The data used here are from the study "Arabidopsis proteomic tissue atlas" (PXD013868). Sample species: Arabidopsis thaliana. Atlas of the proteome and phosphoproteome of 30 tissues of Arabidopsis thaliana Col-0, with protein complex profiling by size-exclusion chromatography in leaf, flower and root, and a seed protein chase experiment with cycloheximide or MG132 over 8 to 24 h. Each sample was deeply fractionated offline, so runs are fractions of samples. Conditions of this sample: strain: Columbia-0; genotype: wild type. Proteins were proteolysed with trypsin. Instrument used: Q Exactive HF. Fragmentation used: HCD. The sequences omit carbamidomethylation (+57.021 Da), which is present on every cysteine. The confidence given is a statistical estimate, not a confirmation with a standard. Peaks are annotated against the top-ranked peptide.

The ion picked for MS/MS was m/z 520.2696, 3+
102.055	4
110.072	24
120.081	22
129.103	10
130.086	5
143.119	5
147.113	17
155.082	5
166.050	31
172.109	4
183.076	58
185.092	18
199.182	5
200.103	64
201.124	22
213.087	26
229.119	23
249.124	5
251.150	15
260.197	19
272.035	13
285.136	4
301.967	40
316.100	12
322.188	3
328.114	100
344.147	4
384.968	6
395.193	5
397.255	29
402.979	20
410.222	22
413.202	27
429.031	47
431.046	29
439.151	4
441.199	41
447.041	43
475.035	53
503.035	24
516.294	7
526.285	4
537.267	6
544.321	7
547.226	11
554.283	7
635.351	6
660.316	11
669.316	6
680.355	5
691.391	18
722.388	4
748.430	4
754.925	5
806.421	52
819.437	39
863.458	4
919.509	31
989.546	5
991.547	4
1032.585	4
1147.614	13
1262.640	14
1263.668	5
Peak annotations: y1 = 147.113, y2 = 260.197, y3 = 397.255, y4 = 544.321, y5 = 691.391, y6 = 806.421, y7 = 919.509, y8 = 1032.585, y9 = 1147.614, y10 = 1262.640, y11^2 = 680.355, b2 = 200.103, y1-18 = 129.103, y1-17 = 130.086, b2-17 = 183.076, a2 = 172.109, int. PDD = 328.114, int. DDL = 344.147, int. PDDL = 441.199, int. DFFH = 547.226, int. PDDLI = 554.283, imm(H) = 110.072, imm(F) = 120.081
Best match: AQPDDLIDFFHLK
ID confidence: 0.99
Lower-ranked matches: none
Elemental formula: C73H107N17O21; Monoisotopic mass: 1557.7827 Da; Precursor error: +2.7 ppm; Cleavages seen: 11 of 12; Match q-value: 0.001; Specificity: one end was not made by the enzyme; Residues the ladder does not order: A1-Q2